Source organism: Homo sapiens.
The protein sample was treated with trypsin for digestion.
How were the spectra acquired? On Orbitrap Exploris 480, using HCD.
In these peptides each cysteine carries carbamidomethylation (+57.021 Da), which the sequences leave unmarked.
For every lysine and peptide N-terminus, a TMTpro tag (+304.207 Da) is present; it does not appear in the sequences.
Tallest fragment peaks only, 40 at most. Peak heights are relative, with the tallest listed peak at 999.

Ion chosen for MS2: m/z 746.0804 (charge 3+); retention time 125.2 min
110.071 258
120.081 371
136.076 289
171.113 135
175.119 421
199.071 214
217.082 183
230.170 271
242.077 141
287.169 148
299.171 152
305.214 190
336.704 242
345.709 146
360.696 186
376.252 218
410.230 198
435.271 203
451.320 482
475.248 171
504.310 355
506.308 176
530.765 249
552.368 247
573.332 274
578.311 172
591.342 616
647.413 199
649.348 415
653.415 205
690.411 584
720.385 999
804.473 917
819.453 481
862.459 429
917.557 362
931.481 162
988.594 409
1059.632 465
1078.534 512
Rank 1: AQSVGDSEVAAIGQLAFLR - very strong, 99%
PTMs: only the fixed ones
Elemental formula: C92[13C]7H163N25[15N]2O31
Calculated monoisotopic mass: 2235.2184 Da
Error: +0.4 ppm
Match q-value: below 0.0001
Protein match: F-box/LRR-repeat protein 18 (FBXL18, Q96ME1)
Position in protein: 516-534
Taxon: Homo sapiens
Observed mass: 2235.219 Da
Residues whose order the peaks leave open: G5-D6, S7-E8, G13-L15, F17-L18
Assignments: 175.119 [y1]; 435.271 [y3]; 506.308 [y4]; 804.473 [y7]; 917.557 [y8]; 988.594 [y9]; 1059.632 [y10]; 376.252 [b1]; 504.310 [b2]; 591.342 [b3]; 690.411 [b4]; 862.459 [b6]; 1078.534 [b8]; 573.332 [b3-H2O]; 931.481 [b7-H2O]; 171.113 [VA internal]; 199.071 [SE-H2O internal]; 217.082 [SE internal]; 299.171 [IGQ internal]; 120.081 [immonium F]; 305.214 [tag ion]
Probably mixed in: DSAAAVVVYDITNVNSFQQTTK [z=4] - 451.320 [y1]; 552.368 [y2]; 578.311 [b3]; 649.348 [b4]; 653.415 [y3]; 720.385 [b5]; 819.453 [b6]